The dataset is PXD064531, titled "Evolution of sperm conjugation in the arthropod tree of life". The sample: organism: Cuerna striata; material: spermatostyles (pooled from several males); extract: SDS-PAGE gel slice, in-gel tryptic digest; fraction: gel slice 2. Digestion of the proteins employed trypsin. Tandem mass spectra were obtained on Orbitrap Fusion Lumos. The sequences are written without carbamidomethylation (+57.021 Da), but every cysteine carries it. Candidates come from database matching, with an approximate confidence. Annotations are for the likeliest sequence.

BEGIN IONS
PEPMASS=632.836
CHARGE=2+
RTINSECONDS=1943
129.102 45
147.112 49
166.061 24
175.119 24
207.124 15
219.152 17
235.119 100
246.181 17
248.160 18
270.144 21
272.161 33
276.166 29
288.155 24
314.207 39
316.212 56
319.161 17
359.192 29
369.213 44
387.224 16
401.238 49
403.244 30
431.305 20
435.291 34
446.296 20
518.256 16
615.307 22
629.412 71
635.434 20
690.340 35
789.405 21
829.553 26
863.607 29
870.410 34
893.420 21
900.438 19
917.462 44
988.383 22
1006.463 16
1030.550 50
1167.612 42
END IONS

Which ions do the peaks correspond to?
b2 235.119, y10 1030.550, y1 147.112, y1-H2O 129.102, y9 917.462, y11 1167.612, y7 690.340, internal VAT 272.161, y8 789.405, y9-NH3 900.438, y3 319.161, y5 518.256, a2 207.124

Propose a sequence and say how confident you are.
PHIQVATAQGDK (very high)

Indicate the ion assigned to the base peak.
m/z 235.119 represents b2, namely the first 2 residues (PH), charge 1+.